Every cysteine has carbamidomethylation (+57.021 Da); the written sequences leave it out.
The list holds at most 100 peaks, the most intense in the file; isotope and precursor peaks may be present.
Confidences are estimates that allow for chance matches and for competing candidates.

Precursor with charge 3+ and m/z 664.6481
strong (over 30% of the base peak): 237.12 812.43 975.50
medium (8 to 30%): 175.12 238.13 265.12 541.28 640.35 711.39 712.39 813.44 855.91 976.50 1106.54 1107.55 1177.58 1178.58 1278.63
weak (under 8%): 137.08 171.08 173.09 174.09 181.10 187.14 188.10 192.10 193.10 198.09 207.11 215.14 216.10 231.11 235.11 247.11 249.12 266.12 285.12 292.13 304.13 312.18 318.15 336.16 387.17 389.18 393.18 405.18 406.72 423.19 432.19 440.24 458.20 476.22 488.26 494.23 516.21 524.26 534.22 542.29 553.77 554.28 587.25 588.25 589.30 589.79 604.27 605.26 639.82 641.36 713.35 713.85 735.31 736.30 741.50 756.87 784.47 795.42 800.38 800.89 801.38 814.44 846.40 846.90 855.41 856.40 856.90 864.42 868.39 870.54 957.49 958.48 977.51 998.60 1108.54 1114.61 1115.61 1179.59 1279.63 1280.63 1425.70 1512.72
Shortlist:
1. TYQSSFTAMYTAVTQHR [confident, 99%]
Mods: none
Error: +0.9 ppm
Explained intensity: 82%
Bond coverage: 15 of 16
Organism: Photorhabdus laumondii
Neutral mass: 1990.922 Da
Order not fixed by the main ion series: T1-Y2
Peak assignments:
175.12,y1+
312.18,y2+
440.24,y3+
541.28,y4+
640.35,y5+
711.39,y6+
812.43,y7+
975.50,y8+
1106.54,y9+
553.77,y9++
1177.58,y10+
1278.63,y11+
639.82,y11++
1425.70,y12+
713.35,y12++
1512.72,y13+
756.87,y13++
800.38,y14++
864.42,y15++
265.12,b2+
393.18,b3+
524.26,y4-NH3+
795.42,y7-NH3+
957.49,y8-H2O+
958.48,y8-NH3+
855.41,y15-H2O++
855.91,y15-NH3++
247.11,b2-H2O+
868.39,b8-H2O+
237.12,a2+
173.09,int(TA)
188.10,int(QS-CO)
198.09,int(QS-H2O)
207.11,int(SF-CO)
216.10,int(QS)
231.11,int(FT-H2O)
235.11,int(SF)
238.13,int(QH-CO)
249.12,int(FT)
266.12,int(QH)
292.13,int(YQ)
304.13,int(TAM)
318.15,int(SFT-H2O)
336.16,int(SFT)
423.19,int(SSFT)
542.29,y4+ isotope
554.28,y9++ isotope
641.36,y5+ isotope
712.39,y6+ isotope
713.85,y12++ isotope
800.89,y14++ isotope
801.38,y14++ 2nd isotope
813.44,y7+ isotope
814.44,y7+ 2nd isotope
856.40,y15-NH3++ isotope
856.90,y15-NH3++ 2nd isotope
976.50,y8+ isotope
977.51,y8+ 2nd isotope
1107.55,y9+ isotope
1108.54,y9+ 2nd isotope
1178.58,y10+ isotope
1179.59,y10+ 2nd isotope
1279.63,y11+ isotope
1280.63,y11+ 2nd isotope

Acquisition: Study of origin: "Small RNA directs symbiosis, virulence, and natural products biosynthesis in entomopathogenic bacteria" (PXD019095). Sample source (organism): Photorhabdus laumondii. The study examines how the Hfq-dependent small RNA ArcZ controls specialized metabolite production in entomopathogenic bacteria by base-pairing with the mRNA of the repressor HexA. Label-free proteomics of bacterial cell pellets was used alongside transcriptomics to describe the regulon. Peptides were produced with trypsin as the protease. Recorded on Q Exactive.